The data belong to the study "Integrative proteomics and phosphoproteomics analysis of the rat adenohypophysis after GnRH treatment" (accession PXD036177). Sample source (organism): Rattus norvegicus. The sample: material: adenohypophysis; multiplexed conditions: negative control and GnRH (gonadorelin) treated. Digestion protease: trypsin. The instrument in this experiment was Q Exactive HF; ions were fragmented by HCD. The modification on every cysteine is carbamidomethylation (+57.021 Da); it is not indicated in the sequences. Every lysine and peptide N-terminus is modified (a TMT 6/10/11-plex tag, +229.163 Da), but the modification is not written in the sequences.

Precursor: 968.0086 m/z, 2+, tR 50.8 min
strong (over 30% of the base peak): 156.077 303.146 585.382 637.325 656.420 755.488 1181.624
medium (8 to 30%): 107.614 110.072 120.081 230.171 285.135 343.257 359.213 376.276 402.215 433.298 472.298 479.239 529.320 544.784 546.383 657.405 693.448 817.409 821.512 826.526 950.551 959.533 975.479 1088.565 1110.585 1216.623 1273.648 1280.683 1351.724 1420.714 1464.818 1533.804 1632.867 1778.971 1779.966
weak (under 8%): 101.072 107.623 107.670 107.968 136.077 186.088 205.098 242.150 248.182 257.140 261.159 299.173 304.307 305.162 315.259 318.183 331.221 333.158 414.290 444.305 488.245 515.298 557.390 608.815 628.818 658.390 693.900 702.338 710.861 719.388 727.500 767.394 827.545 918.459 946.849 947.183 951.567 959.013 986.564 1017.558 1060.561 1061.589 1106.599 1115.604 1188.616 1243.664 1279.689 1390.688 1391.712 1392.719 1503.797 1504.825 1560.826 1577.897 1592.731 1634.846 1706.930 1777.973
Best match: LADQCTGLQGFLVFH [high]
Formula: C85[13C]4H136N21[15N]O24S
Calculated monoisotopic mass: 1933.9923 Da
Bond coverage: 13 of 14
Measured neutral mass: 1934.003 Da
Specificity: one end was not made by the enzyme
Assignments:
156.077	y1
303.146	y2
110.072	immonium H
230.171	whole tag
1088.565	b8
529.320	b3
120.081	immonium F
975.479	b7
1420.714	b11
402.215	y3
1632.867	b13
285.135	y2-H2O
1216.623	b9
1533.804	b12
1273.648	b10
817.409	b5
343.257	b1
918.459	b6
515.298	y4
414.290	b2
1392.719	a11
719.388	y6
333.158	int QGF
318.183	int GFL
315.259	a1
299.173	int GLQ
101.072	immonium Q
1017.558	y9